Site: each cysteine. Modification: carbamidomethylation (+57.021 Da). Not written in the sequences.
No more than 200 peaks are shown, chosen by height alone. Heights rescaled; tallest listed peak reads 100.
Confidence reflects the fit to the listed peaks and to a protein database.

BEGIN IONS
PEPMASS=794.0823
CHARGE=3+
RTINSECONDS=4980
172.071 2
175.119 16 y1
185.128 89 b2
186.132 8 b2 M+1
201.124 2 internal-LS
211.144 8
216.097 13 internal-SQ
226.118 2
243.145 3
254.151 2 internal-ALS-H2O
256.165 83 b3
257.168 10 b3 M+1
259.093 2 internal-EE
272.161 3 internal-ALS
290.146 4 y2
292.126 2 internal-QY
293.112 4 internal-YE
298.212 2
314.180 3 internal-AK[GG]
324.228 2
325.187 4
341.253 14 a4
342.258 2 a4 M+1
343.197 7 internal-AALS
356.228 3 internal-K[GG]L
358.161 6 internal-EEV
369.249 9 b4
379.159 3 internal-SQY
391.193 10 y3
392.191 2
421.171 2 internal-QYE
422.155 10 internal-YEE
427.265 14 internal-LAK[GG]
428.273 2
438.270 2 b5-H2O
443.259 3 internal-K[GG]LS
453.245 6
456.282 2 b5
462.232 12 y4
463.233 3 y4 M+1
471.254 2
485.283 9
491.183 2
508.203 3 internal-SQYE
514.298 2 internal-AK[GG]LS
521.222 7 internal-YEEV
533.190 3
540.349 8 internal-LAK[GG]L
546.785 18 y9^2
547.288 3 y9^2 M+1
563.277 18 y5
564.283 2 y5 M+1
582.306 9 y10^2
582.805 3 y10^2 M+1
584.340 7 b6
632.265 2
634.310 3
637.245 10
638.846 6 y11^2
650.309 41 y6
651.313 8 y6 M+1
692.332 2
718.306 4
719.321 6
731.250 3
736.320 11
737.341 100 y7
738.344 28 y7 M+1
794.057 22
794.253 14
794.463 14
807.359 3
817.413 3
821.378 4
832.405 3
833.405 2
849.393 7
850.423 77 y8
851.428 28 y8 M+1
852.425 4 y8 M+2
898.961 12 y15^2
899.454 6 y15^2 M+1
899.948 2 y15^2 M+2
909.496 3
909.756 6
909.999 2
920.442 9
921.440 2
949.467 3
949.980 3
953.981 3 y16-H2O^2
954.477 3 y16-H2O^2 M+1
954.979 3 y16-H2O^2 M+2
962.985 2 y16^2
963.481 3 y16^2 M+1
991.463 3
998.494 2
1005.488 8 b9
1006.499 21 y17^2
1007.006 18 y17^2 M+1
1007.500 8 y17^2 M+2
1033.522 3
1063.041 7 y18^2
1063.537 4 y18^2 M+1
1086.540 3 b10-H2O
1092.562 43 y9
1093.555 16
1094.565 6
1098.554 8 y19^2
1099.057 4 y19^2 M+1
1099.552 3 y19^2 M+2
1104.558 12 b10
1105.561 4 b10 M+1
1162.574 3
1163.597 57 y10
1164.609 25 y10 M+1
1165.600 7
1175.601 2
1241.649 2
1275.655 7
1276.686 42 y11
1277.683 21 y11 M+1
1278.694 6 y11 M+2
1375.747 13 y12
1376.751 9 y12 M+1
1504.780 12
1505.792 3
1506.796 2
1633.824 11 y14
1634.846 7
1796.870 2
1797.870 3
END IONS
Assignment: LAALSQYEEVLAK[GG]LSSTATDR
Conf.: near certain, 99%
PTMs: a diglycine remnant of ubiquitin on K13
Monoisotopic mass: 2379.2282 Da
Precursor error: -1.3 ppm
Matched intensity: 80%
Backbone bonds with an ion: 18 of 20
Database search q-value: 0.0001
Species: Mus musculus

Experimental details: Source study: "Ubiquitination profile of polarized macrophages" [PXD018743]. Biological source: Mus musculus. Sample conditions: material: macrophages; treatment: interleukin-4; extract: K-ε-GG ubiquitin remnant peptide enrichment. The proteins had been digested by trypsin. Which instrument and fragmentation? Q Exactive and HCD.